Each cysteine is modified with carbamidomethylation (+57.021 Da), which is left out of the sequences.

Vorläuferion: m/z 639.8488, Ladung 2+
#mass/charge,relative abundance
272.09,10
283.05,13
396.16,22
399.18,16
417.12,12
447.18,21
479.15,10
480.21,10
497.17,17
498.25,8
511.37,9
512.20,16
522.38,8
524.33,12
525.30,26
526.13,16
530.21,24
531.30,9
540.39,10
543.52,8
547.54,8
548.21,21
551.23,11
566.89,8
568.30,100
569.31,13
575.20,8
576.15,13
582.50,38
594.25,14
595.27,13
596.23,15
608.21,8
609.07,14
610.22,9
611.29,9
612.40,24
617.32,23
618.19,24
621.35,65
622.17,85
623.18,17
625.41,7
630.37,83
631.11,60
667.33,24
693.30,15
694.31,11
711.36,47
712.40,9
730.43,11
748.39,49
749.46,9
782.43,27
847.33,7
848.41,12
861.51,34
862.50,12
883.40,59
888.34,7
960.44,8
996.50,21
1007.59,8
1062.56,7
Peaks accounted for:
272.09  y2
283.05  b3
396.16  b4
479.15  b5-H2O
480.21  b5-NH3
497.17  b5
551.23  y5-NH3
568.30  y5
569.31  y5 isotope
582.50  b11++ or y11++
594.25  b6-H2O
612.40  b6
630.37  p-H2O++
667.33  y6
693.30  b7-H2O
711.36  b7
712.40  b7 isotope
782.43  y7
861.51  b9-H2O
862.50  b9-H2O isotope
883.40  y8
996.50  y9
1007.59  b10
Call: NPALTDVPAQRP [90%]
Mods: none
Molecular formula: C55H91N17O18
Calculated monoisotopic mass: 1277.6728 Da
Matched intensity: 46%
Bonds covered: 6 of 11
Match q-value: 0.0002
Observed mass: 1277.683 Da

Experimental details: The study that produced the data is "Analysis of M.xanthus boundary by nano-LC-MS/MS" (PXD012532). The sample was obtained from Myxococcus xanthus DK 1622. Digestion was done with trypsin. Instrument: LTQ Orbitrap Velos; fragmentation: CID. Fragment masses are of low resolution, good to about 0.5 m/z.